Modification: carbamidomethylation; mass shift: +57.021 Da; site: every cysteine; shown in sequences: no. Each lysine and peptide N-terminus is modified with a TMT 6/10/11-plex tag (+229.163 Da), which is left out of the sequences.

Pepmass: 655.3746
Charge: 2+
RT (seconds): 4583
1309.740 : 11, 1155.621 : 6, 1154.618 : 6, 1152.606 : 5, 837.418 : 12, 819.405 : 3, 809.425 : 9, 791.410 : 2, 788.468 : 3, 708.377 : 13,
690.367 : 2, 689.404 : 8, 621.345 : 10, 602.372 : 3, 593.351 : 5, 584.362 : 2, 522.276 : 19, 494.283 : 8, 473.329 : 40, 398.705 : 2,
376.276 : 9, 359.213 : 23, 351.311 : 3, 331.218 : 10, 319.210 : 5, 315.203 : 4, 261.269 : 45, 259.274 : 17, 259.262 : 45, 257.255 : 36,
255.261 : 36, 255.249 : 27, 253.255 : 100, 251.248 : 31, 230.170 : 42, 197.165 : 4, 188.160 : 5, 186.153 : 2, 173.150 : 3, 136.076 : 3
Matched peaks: 376.276 -> y(1) | 473.329 -> y(2) | 602.372 -> y(3) | 689.404 -> y(4) | 788.468 -> y(5) | 359.213 -> b(1) | 522.276 -> b(2) | 621.345 -> b(3) | 708.377 -> b(4) | 837.418 -> b(5) | 584.362 -> y(3)-H2O | 690.367 -> b(4)-H2O | 819.405 -> b(5)-H2O | 331.218 -> a(1) | 494.283 -> a(2) | 593.351 -> a(3) | 809.425 -> a(5) | 1309.740 -> prec | 136.076 -> immonium Y | 230.170 -> cleaved tag
Proposed peptides:
#1 EYVSEPK (prob. 99%)
Modified residues: only the fixed ones
Molecular formula: C54[13C]8H98N10[15N]2O18
Error: +1.2 ppm
Intensity explained: 38%
Bonds covered: 6 of 6
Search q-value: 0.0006
Neutral mass: 1308.735 Da

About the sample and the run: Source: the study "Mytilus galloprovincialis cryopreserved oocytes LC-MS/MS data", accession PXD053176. The sample was sourced from Mytilus galloprovincialis. The digest was prepared with trypsin. For these measurements the instrument was LTQ Orbitrap Elite.